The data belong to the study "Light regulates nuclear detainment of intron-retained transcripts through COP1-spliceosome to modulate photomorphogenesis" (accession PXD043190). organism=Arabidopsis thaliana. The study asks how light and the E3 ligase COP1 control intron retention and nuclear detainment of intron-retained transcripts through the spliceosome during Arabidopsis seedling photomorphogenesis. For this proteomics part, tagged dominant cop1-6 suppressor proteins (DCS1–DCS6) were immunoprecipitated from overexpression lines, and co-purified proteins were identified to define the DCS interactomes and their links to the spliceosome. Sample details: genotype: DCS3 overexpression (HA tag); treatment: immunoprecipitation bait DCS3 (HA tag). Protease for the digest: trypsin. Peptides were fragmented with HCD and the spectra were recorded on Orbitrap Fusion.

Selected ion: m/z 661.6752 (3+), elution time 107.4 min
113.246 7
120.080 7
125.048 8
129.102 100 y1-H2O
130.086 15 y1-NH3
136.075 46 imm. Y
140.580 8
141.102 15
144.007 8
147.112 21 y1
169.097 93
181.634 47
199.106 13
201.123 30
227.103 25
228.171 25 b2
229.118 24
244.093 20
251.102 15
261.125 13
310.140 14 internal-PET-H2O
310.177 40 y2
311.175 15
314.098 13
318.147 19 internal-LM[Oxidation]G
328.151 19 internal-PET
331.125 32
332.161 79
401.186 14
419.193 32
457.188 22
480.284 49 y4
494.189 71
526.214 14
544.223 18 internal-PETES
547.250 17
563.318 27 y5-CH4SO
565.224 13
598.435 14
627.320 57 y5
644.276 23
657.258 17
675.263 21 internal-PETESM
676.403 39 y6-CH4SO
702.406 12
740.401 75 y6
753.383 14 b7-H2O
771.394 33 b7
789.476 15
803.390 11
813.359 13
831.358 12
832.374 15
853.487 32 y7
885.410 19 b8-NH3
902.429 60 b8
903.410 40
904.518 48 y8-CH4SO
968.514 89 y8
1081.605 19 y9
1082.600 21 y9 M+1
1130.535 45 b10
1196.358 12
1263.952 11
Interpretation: VKPETESMIDLLM[Oxidation]GIYK
Confidence: 99%
Modified residues: oxidation on M13
Chemical formula: C88H147N19O28S2
Explained intensity: 53%
Backbone bonds with an ion: 10 of 16
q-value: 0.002
Precursor neutral mass: 1982.004 Da